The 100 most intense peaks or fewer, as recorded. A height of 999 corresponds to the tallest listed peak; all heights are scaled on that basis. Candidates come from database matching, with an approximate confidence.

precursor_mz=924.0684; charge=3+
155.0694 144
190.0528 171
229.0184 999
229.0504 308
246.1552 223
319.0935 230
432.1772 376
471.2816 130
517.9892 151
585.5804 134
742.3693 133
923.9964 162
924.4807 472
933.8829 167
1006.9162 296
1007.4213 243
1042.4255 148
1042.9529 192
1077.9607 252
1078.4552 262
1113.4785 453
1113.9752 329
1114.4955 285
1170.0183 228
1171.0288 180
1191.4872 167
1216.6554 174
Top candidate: [Acetyl]-M[Oxidation]ELLAAAFSAAC[Carbamidomethyl]AVDHDSSTSESDAR, 90%
Modifications: acetylation on the N-terminus, oxidation on M1 and carbamidomethylation on C12
Formula: C112H176N32O46S2
Precursor error: -0.9 ppm
Cleavages seen: 9 of 25
Protein match: Isoform 2 of Ephexin-1 (NGEF, Q8N5V2-2)
Residues: 1-26
Organism: Homo sapiens
Peak labels: 246.1552 y2 +AR, 1191.4872 y11, 1006.9162 y19(2+), 1042.4255 y20(2+) +A, 1077.9607 y21(2+) +A, 1113.4785 y22(2+) +A, 1170.0183 y23(2+) +L, 190.0528 b1 +[Acetyl]-M[Oxidation], 319.0935 b2 +E, 432.1772 b3 +L, 1007.4213 y19(2+)+i, 1078.4552 y21(2+)+i, 1113.9752 y22(2+)+i

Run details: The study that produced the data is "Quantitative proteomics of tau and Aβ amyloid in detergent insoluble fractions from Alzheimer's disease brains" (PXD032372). Sample organism: Homo sapiens. Sarkosyl-insoluble pellets from frontal cortex of Alzheimer's disease brains were analysed by quantitative proteomics to measure amyloid-beta and tau peptides and their modifications. All runs are from AD brains; there is no control group. Conditions of this sample: material: frontal cortex; clinical group: Alzheimer's disease. The protease here was trypsin. The instrument in this experiment was Orbitrap Eclipse; ions were fragmented by HCD.